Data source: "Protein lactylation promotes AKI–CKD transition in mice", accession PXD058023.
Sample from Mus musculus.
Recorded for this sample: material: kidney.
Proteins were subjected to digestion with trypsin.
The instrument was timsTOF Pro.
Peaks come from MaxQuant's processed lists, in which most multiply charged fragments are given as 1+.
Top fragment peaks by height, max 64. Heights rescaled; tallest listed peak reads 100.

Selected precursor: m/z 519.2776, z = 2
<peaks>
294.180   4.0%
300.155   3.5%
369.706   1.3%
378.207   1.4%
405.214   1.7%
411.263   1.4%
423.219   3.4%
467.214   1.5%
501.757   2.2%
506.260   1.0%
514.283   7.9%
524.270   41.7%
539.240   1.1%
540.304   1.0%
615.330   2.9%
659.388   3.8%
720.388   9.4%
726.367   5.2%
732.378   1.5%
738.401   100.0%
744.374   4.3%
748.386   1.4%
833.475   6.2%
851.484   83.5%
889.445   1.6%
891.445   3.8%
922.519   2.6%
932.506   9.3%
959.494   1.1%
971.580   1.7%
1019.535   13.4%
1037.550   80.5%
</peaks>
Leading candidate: DALK(hib)TEFK - highly likely, 90%
Precursor mass error: -3.3 ppm
Matched intensity: 90%
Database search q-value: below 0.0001
Observed mass: 1036.541 Da
Matched peaks:
<peaks>
294.180   4.0% "y2+"
300.155   3.5% "b3+"
369.706   1.3% "y5++"
378.207   1.4% "?"
405.214   1.7% "y3-H2O+"
411.263   1.4% "?"
423.219   3.4% "y3+"
467.214   1.5% "?"
501.757   2.2% "?"
506.260   1.0% "y4-H2O+"
514.283   7.9% "b4+"
524.270   41.7% "y4+"
539.240   1.1% "?"
540.304   1.0% "?"
615.330   2.9% "b5+"
659.388   3.8% "?"
720.388   9.4% "y5-H2O+"
726.367   5.2% "b6-H2O+"
732.378   1.5% "?"
738.401   100.0% "y5+"
744.374   4.3% "b6+"
748.386   1.4% "?"
833.475   6.2% "y6-H2O+"
851.484   83.5% "y6+"
889.445   1.6% "?"
891.445   3.8% "b7+"
922.519   2.6% "y7+"
932.506   9.3% "?"
959.494   1.1% "?"
971.580   1.7% "?"
1019.535   13.4% "?"
1037.550   80.5% "p+"
</peaks>